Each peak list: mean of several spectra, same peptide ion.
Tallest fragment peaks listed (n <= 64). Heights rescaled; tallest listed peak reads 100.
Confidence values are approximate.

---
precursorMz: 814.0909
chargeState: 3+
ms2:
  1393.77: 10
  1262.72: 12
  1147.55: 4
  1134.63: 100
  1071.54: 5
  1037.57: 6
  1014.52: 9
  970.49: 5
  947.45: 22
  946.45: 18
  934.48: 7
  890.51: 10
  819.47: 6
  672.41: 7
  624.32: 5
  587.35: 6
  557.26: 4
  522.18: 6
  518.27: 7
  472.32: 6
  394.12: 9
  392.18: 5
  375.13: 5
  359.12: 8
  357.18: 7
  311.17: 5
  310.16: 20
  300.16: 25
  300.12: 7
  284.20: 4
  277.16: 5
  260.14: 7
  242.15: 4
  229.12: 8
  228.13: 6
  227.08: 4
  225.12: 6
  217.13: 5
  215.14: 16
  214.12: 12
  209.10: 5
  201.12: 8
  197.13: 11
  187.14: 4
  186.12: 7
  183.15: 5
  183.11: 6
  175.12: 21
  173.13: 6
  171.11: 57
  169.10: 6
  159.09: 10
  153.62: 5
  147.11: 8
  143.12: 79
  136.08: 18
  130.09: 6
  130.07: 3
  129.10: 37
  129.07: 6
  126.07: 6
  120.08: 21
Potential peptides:
* GLELGADDYLMKPFAFAELLAR (99%)
Theoretical neutral mass: 2439.2508 Da | Intensity explained: 57% | Cleavages seen: 11 of 21 | Stretches of unproven order: G1-L2, G5-L10, P13-F14, A17-E18, L19-A21
Peak labels: 1134.63 -> y10; 143.12 -> a2; 171.11 -> b2; 300.16 -> b3; 175.12 -> y1; 120.08 -> immonium F; 136.08 -> immonium Y; 1262.72 -> y11; 890.51 -> y8; 1393.77 -> y12; 1014.52 -> y18^2; 394.12 -> int. DDY; 359.12 -> int. GADD; 672.41 -> y6; 260.14 -> int. MK; 357.18 -> int. LGAD; 819.47 -> y7; 129.07 -> int. GA; 472.32 -> y4; 277.16 -> int. YL; 392.18 -> int. DYL; 242.15 -> int. LGA

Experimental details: Species: Escherichia coli. Frag. method: HCD.